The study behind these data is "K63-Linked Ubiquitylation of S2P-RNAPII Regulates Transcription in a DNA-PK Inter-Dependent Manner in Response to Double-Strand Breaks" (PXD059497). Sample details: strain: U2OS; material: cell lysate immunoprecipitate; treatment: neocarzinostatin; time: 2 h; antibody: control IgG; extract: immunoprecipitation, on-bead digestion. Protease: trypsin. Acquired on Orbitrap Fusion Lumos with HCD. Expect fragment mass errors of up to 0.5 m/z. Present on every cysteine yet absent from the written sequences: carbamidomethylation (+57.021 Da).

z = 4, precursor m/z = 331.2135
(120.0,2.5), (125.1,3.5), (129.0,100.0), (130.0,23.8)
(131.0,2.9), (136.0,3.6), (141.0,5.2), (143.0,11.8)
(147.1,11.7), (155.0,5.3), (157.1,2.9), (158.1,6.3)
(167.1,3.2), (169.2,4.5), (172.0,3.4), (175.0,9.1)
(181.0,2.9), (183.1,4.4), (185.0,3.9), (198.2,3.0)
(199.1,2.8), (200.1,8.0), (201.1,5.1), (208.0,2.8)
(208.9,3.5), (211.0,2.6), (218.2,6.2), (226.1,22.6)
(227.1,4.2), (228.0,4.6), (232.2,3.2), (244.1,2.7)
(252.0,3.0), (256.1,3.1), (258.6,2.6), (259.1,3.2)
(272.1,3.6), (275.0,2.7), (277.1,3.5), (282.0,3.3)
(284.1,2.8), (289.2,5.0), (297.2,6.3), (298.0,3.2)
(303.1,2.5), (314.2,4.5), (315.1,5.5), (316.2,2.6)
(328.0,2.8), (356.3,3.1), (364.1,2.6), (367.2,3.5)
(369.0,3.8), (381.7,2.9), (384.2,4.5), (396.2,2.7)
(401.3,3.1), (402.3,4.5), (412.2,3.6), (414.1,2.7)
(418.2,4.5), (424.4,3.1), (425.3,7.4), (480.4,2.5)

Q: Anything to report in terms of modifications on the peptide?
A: No, none to report.

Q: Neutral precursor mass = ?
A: Using (m/z − 1.00728) × 4, the mass is 1320.825 Da.

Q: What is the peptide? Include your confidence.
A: AAKPKKAPKSPAK (prob. 0.99)

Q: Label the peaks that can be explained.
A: 147.1 y1 +K; 218.2 y2 +A; 315.1 y3 +P; 402.3 y4 +S; 143.0 b2 +AA; 129.0 y1-H2O; 200.1 y2-H2O

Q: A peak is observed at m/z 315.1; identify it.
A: The annotation at m/z 315.1 is y3, which stands for the last 3 residues (PAK), charge 1+.

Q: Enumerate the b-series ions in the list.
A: b2.

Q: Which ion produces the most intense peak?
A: The peak at m/z 129.0 is y1-H2O: the last residue (K), charge 1+ after loss of water.